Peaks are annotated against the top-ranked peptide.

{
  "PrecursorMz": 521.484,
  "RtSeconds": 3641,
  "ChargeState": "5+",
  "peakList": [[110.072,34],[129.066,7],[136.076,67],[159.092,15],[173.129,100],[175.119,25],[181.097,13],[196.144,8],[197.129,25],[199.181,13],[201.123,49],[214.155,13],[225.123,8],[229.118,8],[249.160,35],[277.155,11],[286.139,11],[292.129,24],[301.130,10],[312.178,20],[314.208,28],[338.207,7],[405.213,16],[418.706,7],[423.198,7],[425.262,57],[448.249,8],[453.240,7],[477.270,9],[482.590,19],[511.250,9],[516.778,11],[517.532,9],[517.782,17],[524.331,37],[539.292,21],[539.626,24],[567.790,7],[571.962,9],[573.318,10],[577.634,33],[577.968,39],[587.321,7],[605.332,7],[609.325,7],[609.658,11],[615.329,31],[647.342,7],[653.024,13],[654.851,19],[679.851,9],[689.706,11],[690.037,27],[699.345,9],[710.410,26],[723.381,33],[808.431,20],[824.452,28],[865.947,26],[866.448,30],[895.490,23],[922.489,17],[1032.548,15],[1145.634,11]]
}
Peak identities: y_1 +R 175.119 | y_2 +H 312.178 | y_3 +L 425.262 | y_4 +V 524.331 | y_5 +W 710.410 | y_6 +N 824.452 | y_7 +A 895.490 | y_7^2 448.249 | y_8 +H 1032.548 | y_8^2 516.778 | y_9 +L 1145.634 | y_9^2 573.318 | y_10^2 +Y 654.851 | y_11^2 +H 723.381 | y_11^3 482.590 | y_13^2 +GI 808.431 | y_13^3 539.292 | y_14^2 +D 865.947 | y_14^3 577.634 | y_15^2 +L 922.489 | y_15^3 615.329 | y_16^3 +I 653.024 | b_5 647.342 | b_2-18 225.123 | b_3-18 338.207 | internal-LD-28 201.123 | internal-LD 229.118 | internal-LY-28 249.160 | internal-LY 277.155 | internal-LDG 286.139 | internal-YQ 292.129 | internal-HY 301.130 | internal-LYQ 405.213 | internal-DGIH 423.198 | imm H 110.072 | imm Y 136.076 | imm W 159.092 | y_13^3 M+1 539.626 | y_14^3 M+1 577.968 | y_14^2 M+1 866.448
Best candidate: [+42.0106]-SLLYQILDGIHYLHANWVLHR
Probability correct: 99%
PTMs: acetylation on the N-terminus | Monoisotopic mass: 2602.3809 Da | Matched intensity: 71% | Neutral mass: 2602.384 Da

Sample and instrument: Species: Homo sapiens. The enzyme used for digestion was trypsin. Precursor fragmentation: HCD.